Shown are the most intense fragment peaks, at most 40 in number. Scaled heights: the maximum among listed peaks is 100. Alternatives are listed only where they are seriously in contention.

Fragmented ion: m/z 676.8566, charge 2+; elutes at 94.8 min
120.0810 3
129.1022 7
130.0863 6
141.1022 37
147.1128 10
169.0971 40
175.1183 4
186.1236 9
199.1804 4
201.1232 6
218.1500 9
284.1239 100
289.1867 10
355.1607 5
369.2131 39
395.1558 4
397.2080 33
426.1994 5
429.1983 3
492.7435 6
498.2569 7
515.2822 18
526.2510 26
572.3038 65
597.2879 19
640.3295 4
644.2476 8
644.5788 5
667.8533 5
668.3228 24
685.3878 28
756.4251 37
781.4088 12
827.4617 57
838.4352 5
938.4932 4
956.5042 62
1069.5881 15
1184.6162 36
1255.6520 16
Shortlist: {"PADIEAAIGPEAAK": "99%"}
Protein match: RNA exonuclease 4 (REXO4, Q9GZR2)
Taxon: Homo sapiens
Fragment matches: y1-H2O at 129.1022 | y1-NH3 at 130.0863 | a2 at 141.1022 | y1 at 147.1128 | b2 at 169.0971 | y2-NH3 at 201.1232 | y2 at 218.1500 | b3 at 284.1239 | y3 at 289.1867 | GPEA internal at 355.1607 | a4 at 369.2131 | b4 at 397.2080 | ADIE internal at 429.1983 | y5-NH3 at 498.2569 | y5 at 515.2822 | b5 at 526.2510 | y6 at 572.3038 | b6 at 597.2879 | a7 at 640.3295 | precursor-H2O++ at 667.8533 | b7 at 668.3228 | y7 at 685.3878 | y8 at 756.4251 | b8 at 781.4088 | y9 at 827.4617 | b9 at 838.4352 | y10-H2O at 938.4932 | y10 at 956.5042 | y11 at 1069.5881 | y12 at 1184.6162 | y13 at 1255.6520

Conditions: The specimen is from Homo sapiens. Recorded for this sample: material: cells; strain: 143B.TK- and its rho0 derivative (mixed); method: SILAC labelling, Q Exactive; silac mix: rho0 cells versus parental 143B.TK- cells. The experiment used HCD for fragmentation.